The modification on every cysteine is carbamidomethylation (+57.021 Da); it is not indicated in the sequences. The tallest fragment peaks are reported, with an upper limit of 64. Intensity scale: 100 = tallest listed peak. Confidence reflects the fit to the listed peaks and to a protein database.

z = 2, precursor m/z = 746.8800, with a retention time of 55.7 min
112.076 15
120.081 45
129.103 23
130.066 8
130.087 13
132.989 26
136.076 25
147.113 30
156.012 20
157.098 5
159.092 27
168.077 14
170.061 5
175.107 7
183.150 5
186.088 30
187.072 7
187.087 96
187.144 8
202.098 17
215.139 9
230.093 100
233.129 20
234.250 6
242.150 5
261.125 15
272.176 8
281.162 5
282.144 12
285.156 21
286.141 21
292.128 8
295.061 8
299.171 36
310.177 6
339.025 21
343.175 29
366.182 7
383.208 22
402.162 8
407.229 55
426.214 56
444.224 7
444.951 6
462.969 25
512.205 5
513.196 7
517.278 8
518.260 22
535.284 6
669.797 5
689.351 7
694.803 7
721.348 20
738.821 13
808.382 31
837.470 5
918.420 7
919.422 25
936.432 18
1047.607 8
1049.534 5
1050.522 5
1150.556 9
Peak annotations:
b1	230.093
b3-H2O	426.214
y3	407.229
y7	808.382
y1	147.113
b2	343.175
immonium W	159.092
y8-NH3	919.422
immonium Y	136.076
y1-H2O	129.103
y4-NH3	518.260
y6	721.348
internal PY-CO	233.129
y8	936.432
a1	202.098
internal PY	261.125
y1-NH3	130.087
internal LT	215.139
y10	1150.556
internal QSGE	402.162
internal LT-CO	187.144
y4-H2O	517.278
y8-H2O	918.420
b3	444.224
internal GE	187.072
y4	535.284
y2	310.177
y9	1049.534
internal IQ	242.150
Candidate sequences:
1. (carb)-WLTIQSGEQPYK (prob. 90%)
PTMs: carbamylation on the N-terminus; Chemical formula: C68H101N17O21; Error: +6.5 ppm; Matched intensity: 53%; Source protein: NADH dehydrogenase [ubiquinone] iron-sulfur protein 5 (NDUFS5, O43920); Residues: 17-28; Neutral mass: 1491.745 Da; Residues the ladder does not order: G7-E8

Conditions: Taxon: Homo sapiens. The sample: material: lung tissue; clinical group: lung squamous cell carcinoma tumor; method: label-free LC-MS/MS, Q Exactive, basic reversed-phase fractionation; fraction: bRPLC fraction 11. Proteins were cut into peptides with trypsin. Frag. method: HCD.